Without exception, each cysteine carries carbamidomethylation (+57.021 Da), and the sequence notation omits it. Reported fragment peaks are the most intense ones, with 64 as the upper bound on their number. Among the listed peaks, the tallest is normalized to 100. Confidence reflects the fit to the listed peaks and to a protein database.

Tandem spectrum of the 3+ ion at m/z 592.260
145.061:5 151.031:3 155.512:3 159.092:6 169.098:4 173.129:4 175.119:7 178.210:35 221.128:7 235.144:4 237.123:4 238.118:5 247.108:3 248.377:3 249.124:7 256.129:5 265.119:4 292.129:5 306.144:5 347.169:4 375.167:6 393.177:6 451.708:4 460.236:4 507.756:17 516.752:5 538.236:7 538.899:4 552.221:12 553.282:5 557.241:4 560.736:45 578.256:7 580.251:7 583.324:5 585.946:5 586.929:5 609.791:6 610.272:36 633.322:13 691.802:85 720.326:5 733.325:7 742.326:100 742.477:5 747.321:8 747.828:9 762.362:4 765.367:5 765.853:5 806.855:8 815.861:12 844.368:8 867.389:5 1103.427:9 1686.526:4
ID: SGFTYVPREGECCGR
Certainty: 99%
Close rivals: none in contention
PTMs: only the fixed ones
Theoretical neutral mass: 1773.7563 Da
Explained intensity: 62%
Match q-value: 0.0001
From protein: von Willebrand factor (VWF, A0A1D5R0L5)
Species: Macaca mulatta
Precursor neutral mass: 1773.758 Da
Stretches of unproven order: P7-G14
Peaks accounted for:
145.061 5 b2
151.031 3 ?
155.512 3 ?
159.092 6 ?
169.098 4 ?
173.129 4 ?
175.119 7 y1
178.210 35 ?
221.128 7 internal-FT-28
235.144 4 ?
237.123 4 internal-TY-28
238.118 5 ?
247.108 3 internal-TY-18
248.377 3 ?
249.124 7 internal-FT
256.129 5 ?
265.119 4 internal-TY
292.129 5 b3
306.144 5 internal-GFT
347.169 4 ?
375.167 6 b4-18
393.177 6 b4
451.708 4 ?
460.236 4 ?
507.756 17 ?
516.752 5 ?
538.236 7 b5-18
538.899 4 ?
552.221 12 y9-17^2+
553.282 5 ?
557.241 4 ?
560.736 45 y9^2+
578.256 7 ?
580.251 7 ?
583.324 5 ?
585.946 5 ?
586.929 5 ?
609.791 6 ?
610.272 36 y10^2+
633.322 13 ?
691.802 85 y11^2+
720.326 5 ?
733.325 7 y12-18^2+
742.326 100 y12^2+
742.477 5 ?
747.321 8 ?
747.828 9 ?
762.362 4 ?
765.367 5 ?
765.853 5 ?
806.855 8 y13-18^2+
815.861 12 y13^2+
844.368 8 y14^2+
867.389 5 ?
1103.427 9 ?
1686.526 4 ?

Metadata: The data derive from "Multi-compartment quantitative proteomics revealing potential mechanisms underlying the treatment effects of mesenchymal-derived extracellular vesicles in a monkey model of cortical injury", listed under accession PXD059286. Sample from Macaca mulatta. Recorded for this sample: material: depleted plasma; health: cortical injury of primary motor cortex; time: 14 days after injury (before second infusion). Digestion protease: trypsin. Recorded with HCD fragmentation (instrument: Orbitrap Fusion Lumos).